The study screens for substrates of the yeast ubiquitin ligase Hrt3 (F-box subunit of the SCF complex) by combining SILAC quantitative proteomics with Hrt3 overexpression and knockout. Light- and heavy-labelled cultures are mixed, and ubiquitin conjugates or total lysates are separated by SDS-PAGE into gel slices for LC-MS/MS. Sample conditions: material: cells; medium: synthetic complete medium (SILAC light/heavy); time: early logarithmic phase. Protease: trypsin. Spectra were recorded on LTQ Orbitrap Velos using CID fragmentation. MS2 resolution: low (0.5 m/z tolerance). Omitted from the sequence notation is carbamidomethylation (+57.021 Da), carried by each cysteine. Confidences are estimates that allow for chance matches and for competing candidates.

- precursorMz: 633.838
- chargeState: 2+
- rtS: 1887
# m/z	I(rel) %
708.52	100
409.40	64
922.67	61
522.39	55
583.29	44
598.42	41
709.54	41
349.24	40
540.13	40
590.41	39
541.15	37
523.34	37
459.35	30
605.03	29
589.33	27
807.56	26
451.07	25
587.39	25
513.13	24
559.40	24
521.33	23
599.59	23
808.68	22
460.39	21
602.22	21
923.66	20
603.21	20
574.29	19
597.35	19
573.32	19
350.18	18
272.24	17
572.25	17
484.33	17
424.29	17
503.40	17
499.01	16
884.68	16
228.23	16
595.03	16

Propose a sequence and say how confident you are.
STGVDVSVISHR[+10.0083], 99%

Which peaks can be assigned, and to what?
228.23 b3-H2O+, 409.40 y3+, 522.39 y4+, 540.13 y10++, 559.40 b6+, 590.41 y11++, 708.52 y6+, 709.54 y6+ isotope, 807.56 y7+, 922.67 y8+, 923.66 y8+ isotope

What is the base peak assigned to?
Ion: y6+. m/z: 708.52. Corresponds to the last 6 residues (SVISHR), charge 1+.

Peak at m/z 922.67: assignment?
At m/z 922.67: y8+, corresponding to the last 8 residues (DVSVISHR), charge 1+.